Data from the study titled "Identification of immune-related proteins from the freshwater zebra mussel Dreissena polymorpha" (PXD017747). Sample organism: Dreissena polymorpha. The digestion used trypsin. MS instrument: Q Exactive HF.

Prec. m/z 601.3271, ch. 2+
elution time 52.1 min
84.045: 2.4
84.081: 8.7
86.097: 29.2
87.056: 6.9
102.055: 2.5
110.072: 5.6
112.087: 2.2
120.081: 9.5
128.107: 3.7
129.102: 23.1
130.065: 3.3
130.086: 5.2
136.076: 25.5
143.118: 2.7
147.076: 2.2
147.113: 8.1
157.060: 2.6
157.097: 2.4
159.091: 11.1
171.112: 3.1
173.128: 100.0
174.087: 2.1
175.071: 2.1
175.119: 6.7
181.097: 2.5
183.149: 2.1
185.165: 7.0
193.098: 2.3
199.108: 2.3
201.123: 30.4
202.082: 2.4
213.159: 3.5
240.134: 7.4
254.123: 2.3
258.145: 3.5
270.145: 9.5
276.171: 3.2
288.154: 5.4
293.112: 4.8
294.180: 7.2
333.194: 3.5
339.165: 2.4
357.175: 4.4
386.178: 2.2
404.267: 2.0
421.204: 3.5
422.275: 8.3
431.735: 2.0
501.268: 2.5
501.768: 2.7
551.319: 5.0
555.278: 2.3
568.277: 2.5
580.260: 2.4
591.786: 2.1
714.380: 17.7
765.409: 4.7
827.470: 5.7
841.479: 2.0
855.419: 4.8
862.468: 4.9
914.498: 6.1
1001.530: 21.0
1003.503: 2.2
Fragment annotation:
ion	m/z
y1 +K	147.11
y2 +F	294.18
y3 +K	422.28
y4 +E	551.32
y5 +Y	714.38
y6 +I	827.47
y7 +S	914.50
y8 +S	1001.53
y8²⁺	501.27
b2 +SL	201.12
b3 +S	288.15
y1-H2O	129.10
y1-NH3	130.09
y2-H2O	276.17
y3-H2O	404.27
b3-H2O	270.15
b4-H2O	357.18
a2	173.13
internal-SS-CO	147.08
internal-SS-H2O	157.06
internal-SS	175.07
internal-EK-H2O	240.13
internal-EK	258.15
internal-YE	293.11
internal-YEKF	568.28
imm E-H2O	84.05
imm K-NH3	84.08
imm L/I	86.10
imm E	102.06
imm F	120.08
imm Y	136.08
y8²⁺ M+1	501.77
ID: SLSSIYEKFK
Reliability: 0.99
Other possibilities: n/a
PTMs: none | Molecular formula: C56H88N12O17 | Precursor error: +0.5 ppm | Explained intensity: 77% | Backbone bonds with an ion: 8 of 9 | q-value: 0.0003 | From protein: Vitellogenin domain-containing protein (DPMN_192633, A0A9D4BFA6) | Position in protein: 1379-1388 | Neutral mass: 1200.640 Da